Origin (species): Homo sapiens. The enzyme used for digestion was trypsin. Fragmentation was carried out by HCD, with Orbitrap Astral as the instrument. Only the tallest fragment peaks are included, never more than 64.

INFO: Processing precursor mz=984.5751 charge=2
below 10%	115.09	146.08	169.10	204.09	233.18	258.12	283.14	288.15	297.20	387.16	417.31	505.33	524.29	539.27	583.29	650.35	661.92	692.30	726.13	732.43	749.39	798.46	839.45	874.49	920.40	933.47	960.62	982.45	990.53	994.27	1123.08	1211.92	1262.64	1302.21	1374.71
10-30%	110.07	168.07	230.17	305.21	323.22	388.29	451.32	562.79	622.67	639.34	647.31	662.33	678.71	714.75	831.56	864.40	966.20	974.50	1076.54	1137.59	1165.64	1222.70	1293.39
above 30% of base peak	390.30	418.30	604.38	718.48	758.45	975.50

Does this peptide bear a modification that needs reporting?
Yes, a TMTpro tag on the N-terminus and a TMTpro tag on K12.

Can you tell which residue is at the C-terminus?
Lysine (K)

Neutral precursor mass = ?
(m/z − 1.00728) × 2 = 1967.136 Da.

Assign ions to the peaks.
451.32 = y1, 718.48 = y4, 831.56 = y5, 418.30 = b1, 604.38 = b2, 758.45 = b4, 1137.59 = b7, 990.53 = b6-H2O, 390.30 = a1, 647.31 = int(PGYSEL), 305.21 = tag ion

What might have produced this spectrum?
[+304.2071]-IWPGYSELPAVK[+304.2071] (confidence 99%)

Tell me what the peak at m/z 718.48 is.
The peak at m/z 718.48 is assigned to y4, which represents the last 4 residues (PAVK), charge 1+.